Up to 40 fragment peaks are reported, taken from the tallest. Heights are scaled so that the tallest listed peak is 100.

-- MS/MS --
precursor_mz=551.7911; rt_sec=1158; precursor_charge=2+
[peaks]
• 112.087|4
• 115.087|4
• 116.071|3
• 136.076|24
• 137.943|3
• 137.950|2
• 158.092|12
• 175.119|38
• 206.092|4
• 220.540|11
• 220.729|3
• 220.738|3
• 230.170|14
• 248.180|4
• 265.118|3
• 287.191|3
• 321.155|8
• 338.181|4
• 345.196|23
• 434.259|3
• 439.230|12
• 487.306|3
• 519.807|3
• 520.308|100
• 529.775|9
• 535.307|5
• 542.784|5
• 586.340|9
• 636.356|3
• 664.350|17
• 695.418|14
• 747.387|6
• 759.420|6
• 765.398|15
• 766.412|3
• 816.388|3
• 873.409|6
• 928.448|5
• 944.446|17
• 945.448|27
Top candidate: (tmt)-GFTETYR (99%)
PTMs: a TMT 6/10/11-plex tag on the N-terminus
Error: +1.7 ppm
Backbone bonds with an ion: 6 of 6
Organism: Oceanidesulfovibrio marinus
Order taken from the database: none
Assignments:
- 175.119: y(1) +R
- 338.181: y(2) +Y
- 439.230: y(3) +T
- 816.388: y(6) +FTE
- 287.191: b(1) +(tmt)-G
- 434.259: b(2) +F
- 535.307: b(3) +T
- 664.350: b(4) +E
- 765.398: b(5) +T
- 158.092: y(1)-NH3
- 321.155: y(2)-NH3
- 747.387: b(5)-H2O
- 636.356: a(4)
- 542.784: precursor-H2O(2+)
- 112.087: immonium R-NH3
- 136.076: immonium Y
- 230.170: cleaved tag

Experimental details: This one is from Oceanidesulfovibrio marinus. Recorded for this sample: run type: fraction series; strain: CS1; material: cells. Cleavage enzyme: trypsin. Run on Q Exactive Plus, fragmented with HCD.